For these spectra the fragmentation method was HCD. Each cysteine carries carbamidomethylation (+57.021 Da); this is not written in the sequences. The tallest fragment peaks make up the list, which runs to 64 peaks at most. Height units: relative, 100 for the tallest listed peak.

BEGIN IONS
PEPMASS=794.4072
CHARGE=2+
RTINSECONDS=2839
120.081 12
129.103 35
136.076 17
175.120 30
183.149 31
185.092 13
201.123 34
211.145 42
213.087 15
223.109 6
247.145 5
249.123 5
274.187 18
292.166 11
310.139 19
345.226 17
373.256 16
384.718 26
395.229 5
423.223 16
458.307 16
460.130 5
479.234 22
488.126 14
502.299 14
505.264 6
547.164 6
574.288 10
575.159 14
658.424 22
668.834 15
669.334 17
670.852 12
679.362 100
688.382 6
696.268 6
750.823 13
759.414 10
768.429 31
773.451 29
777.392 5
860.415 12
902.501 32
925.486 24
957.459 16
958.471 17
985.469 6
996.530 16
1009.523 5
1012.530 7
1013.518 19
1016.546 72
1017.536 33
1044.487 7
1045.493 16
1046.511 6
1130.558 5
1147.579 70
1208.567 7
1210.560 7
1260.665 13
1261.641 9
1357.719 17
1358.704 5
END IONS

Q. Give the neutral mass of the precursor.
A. 1586.800 Da, which is the difference m/z − 1.00728 multiplied by 2.

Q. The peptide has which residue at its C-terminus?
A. R = arginine.

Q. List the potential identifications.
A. ETPLMNEDSILAVR
Confidence: 99%
Other contenders: none close

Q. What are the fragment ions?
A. 175.12 -> y1, 183.15 -> int PL-CO, 201.12 -> int SI, 211.15 -> int PL, 213.09 -> b2-H2O, 274.19 -> y2, 310.14 -> b3-H2O, 345.23 -> y3, 423.22 -> b4-H2O, 458.31 -> y4, 574.29 -> y10²⁺, 658.42 -> y6, 670.85 -> y12-NH3²⁺, 679.36 -> y12²⁺, 773.45 -> y7, 902.50 -> y8, 1016.55 -> y9, 1130.56 -> y10-NH3, 1147.58 -> y10, 1260.67 -> y11, 1357.72 -> y12

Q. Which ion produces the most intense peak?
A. At m/z 679.362: y12²⁺, corresponding to the last 12 residues (PLMNEDSILAVR), charge 2+.